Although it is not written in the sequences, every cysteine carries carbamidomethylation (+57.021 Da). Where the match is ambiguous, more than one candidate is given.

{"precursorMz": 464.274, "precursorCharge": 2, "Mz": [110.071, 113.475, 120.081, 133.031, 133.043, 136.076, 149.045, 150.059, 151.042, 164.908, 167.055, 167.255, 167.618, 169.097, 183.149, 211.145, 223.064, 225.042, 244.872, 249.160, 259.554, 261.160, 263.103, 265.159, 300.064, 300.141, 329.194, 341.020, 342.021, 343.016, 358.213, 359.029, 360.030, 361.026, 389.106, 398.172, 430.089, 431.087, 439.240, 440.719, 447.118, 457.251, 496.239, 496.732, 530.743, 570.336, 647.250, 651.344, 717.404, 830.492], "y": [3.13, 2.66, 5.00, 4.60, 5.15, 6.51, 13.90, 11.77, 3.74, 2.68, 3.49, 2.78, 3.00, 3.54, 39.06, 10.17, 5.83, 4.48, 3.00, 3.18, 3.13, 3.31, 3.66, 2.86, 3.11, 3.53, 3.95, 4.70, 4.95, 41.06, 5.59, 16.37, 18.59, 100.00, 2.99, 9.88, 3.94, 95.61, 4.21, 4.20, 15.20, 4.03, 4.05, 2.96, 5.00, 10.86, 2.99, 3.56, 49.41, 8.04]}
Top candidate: PIFLQPGR, moderate, 80% / something else, very weak, 20%
Precursor neutral mass: 926.533 Da
Fragment matches: 120.081 is immonium F | 183.149 is a_2 | 211.145 is b_2 | 329.194 is y_3 | 358.213 is b_3 | 439.240 is y_4-H2O | 457.251 is y_4 | 570.336 is y_5 | 717.404 is y_6 | 830.492 is y_7

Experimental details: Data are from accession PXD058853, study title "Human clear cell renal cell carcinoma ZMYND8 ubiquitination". Sample: Homo sapiens. The sample: strain: HEK293T; material: cell lysate immunoprecipitate; genotype: overexpression of tagged ZMYND8, ubiquitin and SPOP. Proteolysis was carried out with trypsin. Acquisition was done on LTQ Orbitrap Elite. These are deconvoluted peaks, so an ion of higher charge, the precursor included, can appear at its 1+ m/z.